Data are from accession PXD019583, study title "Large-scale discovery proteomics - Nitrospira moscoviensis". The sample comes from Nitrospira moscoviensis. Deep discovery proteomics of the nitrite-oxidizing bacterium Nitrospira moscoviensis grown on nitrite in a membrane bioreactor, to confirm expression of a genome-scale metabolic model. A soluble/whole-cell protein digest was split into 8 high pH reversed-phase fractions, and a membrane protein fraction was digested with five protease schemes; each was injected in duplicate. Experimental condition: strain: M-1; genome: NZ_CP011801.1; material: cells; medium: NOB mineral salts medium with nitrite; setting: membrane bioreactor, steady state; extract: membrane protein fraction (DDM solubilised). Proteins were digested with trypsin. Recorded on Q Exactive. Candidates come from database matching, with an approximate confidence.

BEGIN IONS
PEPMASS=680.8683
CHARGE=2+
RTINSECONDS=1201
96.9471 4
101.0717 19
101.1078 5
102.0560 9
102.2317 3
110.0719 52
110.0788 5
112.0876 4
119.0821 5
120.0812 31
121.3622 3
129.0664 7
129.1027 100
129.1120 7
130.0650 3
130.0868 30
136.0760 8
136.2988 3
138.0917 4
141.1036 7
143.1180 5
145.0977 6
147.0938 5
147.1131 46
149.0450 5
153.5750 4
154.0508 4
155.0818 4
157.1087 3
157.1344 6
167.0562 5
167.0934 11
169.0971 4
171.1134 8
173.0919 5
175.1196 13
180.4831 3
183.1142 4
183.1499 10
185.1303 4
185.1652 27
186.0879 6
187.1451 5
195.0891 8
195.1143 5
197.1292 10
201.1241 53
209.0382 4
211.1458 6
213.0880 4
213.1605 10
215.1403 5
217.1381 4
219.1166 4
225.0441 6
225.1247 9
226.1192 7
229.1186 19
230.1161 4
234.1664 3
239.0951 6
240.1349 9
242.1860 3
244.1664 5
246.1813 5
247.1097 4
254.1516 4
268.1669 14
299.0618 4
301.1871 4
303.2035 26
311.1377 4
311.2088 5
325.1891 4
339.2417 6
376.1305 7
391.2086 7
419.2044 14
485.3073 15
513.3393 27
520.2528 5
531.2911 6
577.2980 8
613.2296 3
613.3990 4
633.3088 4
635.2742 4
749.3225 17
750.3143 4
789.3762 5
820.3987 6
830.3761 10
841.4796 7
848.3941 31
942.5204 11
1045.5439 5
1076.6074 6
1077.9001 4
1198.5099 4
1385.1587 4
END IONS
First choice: IE(-18.01)GHTDNVPIGVK
Posterior probability: 85%
Competing matches: none in contention
PTMs: dehydration on E2 | Precursor mass error: +5.4 ppm | Bonds covered: 9 of 12 | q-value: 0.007 | From protein: OmpA-like domain-containing protein (NITMOv2_2507, A0A0K2GD97) | Organism: Nitrospira moscoviensis | Stretches of unproven order: I1-E2, G3-H4, P9-I10
Marked peaks: 129.1027 -> y1-H2O, 110.0719 -> immonium H, 147.1131 -> y1, 848.3941 -> b8, 130.0868 -> y1-NH3, 513.3393 -> y5, 303.2035 -> y3, 749.3225 -> b7, 419.2044 -> b4, 268.1669 -> internal PIG, 942.5204 -> y9, 197.1292 -> a2, 830.3761 -> b8-H2O, 225.1247 -> b2, 841.4796 -> y8, 391.2086 -> a4, 531.2911 -> y10-H2O++, 820.3987 -> a8, 101.1078 -> immonium K, 520.2528 -> b5, 246.1813 -> y2, 254.1516 -> a3, 635.2742 -> b6